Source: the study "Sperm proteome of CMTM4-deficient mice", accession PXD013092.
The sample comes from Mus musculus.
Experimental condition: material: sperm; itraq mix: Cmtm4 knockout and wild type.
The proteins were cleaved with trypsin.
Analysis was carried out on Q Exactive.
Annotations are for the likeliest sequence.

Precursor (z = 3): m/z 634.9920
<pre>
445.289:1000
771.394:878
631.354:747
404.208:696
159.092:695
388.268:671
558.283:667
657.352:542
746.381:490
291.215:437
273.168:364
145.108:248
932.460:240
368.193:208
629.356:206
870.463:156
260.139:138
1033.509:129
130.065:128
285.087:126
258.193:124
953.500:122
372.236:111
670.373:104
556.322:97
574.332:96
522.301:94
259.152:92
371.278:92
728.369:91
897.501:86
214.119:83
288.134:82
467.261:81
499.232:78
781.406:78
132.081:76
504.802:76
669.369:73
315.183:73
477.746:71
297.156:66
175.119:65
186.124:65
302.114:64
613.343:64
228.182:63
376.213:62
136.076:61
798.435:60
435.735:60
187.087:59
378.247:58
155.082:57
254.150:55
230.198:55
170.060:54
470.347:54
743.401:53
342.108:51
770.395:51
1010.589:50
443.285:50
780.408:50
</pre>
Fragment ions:
291.215,y1
388.268,y2
445.289,y3
574.332,y4
631.354,y5
746.381,y6
932.460,y7
1033.509,y8
273.168,b1
404.208,b2
558.283,b4
657.352,b5
771.394,b6
870.463,b7
186.124,y2-17^2
556.322,y4-18
613.343,y5-18
728.369,y6-18
953.500,b8-18
376.213,a2
629.356,a5
743.401,a6
155.082,int PG
214.119,int VN
254.150,int PGV
260.139,int TW-28
288.134,int TW
302.114,int WD
368.193,int PGVN
467.261,int PGVNV
159.092,imm W
145.108,whole tag
Peptide: [iTRAQ4plex]-QMPGVNVTWDGEGPK[iTRAQ4plex]
Estimated confidence: near certain, 99%
Not ruled out: none found
Modifications: an iTRAQ 4-plex tag on the N-terminus and an iTRAQ 4-plex tag on K15; Precursor mass error: -0.4 ppm; From protein: Pyruvate dehydrogenase protein X component, mitochondrial (Pdhx, Q8BKZ9); Residues: 342-356; Stretches of unproven order: P3-G4